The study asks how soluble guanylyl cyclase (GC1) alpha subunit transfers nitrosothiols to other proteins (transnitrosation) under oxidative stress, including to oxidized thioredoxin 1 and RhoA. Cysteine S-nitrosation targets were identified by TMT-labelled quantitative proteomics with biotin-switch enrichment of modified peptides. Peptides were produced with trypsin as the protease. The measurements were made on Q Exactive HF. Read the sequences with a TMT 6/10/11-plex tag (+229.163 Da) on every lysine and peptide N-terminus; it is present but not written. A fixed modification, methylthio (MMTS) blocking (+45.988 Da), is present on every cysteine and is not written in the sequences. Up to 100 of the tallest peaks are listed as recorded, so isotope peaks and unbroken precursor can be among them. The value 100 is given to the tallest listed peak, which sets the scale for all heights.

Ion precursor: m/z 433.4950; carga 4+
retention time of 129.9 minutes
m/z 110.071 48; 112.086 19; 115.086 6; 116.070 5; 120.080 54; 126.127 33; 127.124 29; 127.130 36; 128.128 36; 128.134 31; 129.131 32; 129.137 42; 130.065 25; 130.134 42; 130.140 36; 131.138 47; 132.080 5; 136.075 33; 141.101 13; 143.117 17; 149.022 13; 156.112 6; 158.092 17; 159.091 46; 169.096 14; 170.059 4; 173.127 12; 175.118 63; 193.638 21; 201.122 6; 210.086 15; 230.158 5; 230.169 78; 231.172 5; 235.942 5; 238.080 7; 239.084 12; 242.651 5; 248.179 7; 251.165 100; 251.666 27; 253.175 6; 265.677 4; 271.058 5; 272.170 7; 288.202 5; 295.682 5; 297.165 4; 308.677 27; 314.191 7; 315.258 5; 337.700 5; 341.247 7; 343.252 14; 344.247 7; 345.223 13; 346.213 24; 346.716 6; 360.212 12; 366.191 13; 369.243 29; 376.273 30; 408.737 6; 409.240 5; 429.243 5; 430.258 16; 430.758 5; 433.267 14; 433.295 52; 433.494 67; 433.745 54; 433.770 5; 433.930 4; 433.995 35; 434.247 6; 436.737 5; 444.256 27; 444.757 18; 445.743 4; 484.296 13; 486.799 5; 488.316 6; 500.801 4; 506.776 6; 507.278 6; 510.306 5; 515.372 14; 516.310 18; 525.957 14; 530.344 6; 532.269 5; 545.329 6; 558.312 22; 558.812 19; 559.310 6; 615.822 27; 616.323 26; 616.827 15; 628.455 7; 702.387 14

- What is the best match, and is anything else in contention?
  RFWPAIDDGLRR
Estimated probability: 99%

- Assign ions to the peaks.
  y1+ (175.118); y4++ (251.165); y5++ (308.677); y6++ (366.191); y9++ (506.776); b1++ (193.638); b3++ (360.212); b4++ (408.737); b5++ (444.256); b6++ (500.801); b7++ (558.312); b8++ (615.822); y1-NH3+ (158.092); y2-NH3+ (314.191); y4-NH3+ (484.296); y4-NH3++ (242.651); b2-NH3+ (516.310); b3-NH3+ (702.387); parent++++ (433.494); int(PA-CO) (141.101); int(PA) (169.096); imm. R-NH3 (112.086); imm. F (120.080); imm. W (159.091); cleaved tag (230.169); reporter (126.127); reporter (127.124); reporter (127.130); reporter (128.128); reporter (128.134); reporter (129.131); reporter (129.137); reporter (130.134); reporter (130.140); reporter (131.138); cleaved tag isotope (231.172); y4++ isotope (251.666); b4++ isotope (409.240); parent++++ isotope (433.745); parent++++ 2nd isotope (433.995); parent++++ 3rd isotope (434.247); b5++ isotope (444.757); y9++ isotope (507.278); b7++ isotope (558.812); b7++ 2nd isotope (559.310); b8++ isotope (616.323); b8++ 2nd isotope (616.827)

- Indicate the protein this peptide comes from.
  5'-3' exonuclease PLD3 (Pld3, O35405, Mus musculus), residues 338 to 349; the same sequence is also encoded elsewhere (other genes: 1).